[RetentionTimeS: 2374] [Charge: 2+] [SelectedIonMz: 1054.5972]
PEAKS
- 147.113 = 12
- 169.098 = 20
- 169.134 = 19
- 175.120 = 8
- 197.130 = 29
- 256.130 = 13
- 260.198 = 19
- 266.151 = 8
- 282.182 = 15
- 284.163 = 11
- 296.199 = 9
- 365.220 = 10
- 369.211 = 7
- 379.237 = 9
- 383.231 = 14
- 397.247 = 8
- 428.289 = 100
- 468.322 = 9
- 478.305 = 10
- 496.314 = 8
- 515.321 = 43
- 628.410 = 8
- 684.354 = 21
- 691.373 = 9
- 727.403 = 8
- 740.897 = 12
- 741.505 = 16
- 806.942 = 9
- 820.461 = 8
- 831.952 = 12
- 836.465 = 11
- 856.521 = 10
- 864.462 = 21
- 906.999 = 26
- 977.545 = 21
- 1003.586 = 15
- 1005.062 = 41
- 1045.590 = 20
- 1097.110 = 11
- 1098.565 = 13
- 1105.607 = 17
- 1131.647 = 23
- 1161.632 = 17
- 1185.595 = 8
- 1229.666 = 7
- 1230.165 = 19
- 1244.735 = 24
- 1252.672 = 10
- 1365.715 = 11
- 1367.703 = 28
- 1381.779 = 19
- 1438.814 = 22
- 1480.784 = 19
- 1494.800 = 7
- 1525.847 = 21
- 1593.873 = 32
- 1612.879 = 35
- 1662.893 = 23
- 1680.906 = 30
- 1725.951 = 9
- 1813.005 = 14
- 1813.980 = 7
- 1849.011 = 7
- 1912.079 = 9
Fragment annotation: 428.289 = y(4), 515.321 = y(5), 1005.062 = y(19)++, 1612.879 = y(15), 1593.873 = b(15), 1680.906 = b(16), 197.130 = b(2), 1367.703 = b(13), 906.999 = y(17)++, 1244.735 = y(11), 1662.893 = b(16)-H2O, 1131.647 = y(10), 1438.814 = y(13), 684.354 = b(13)++, 1525.847 = y(14), 977.545 = b(10), 864.462 = b(9), 1045.590 = precursor-H2O++, 169.098 = internal PA, 260.198 = y(2), 1480.784 = b(14), 169.134 = a(2), 1105.607 = b(11), 1003.586 = y(9), 282.182 = internal PAI, 383.231 = b(4), 1813.005 = y(17), 256.130 = internal SPA, 147.113 = y(1), 831.952 = b(16)-H2O++, 740.897 = b(14)++, 836.465 = a(9), 284.163 = internal PVS, 365.220 = b(4)-H2O, 478.305 = b(5)-H2O, 1252.672 = b(12), 856.521 = y(8), 296.199 = b(3), 806.942 = y(15)++, 1912.079 = y(18), 468.322 = a(5), 1725.951 = y(16), 266.151 = internal PVS-H2O, 397.247 = internal PVSL, 727.403 = b(8), 496.314 = b(5), 628.410 = y(6), 1849.011 = b(18)
Sequences that fit: {"VPVSLSSGHLQFDLLSPAIK": 0.99}
Modified residues: none | Monoisotopic mass: 2107.1677 Da | Error: +5.7 ppm | Source protein: Lipid-binding serum glycoprotein N-terminal domain-containing protein (LOC106781244, F6TY91) | Location: 242-261 | Protein's organism: Equus caballus | Observed mass: 2107.180 Da

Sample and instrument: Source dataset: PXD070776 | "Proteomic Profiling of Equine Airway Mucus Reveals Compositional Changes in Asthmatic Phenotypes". The sample derives from Equus caballus. Sample details: material: airway mucus from bronchoalveolar lavage fluid; extract: Alcian Blue precipitated mucus pellet, FASP tryptic digest. Cleavage enzyme: trypsin. Tandem mass spectra were obtained on Q Exactive HF by means of HCD fragmentation.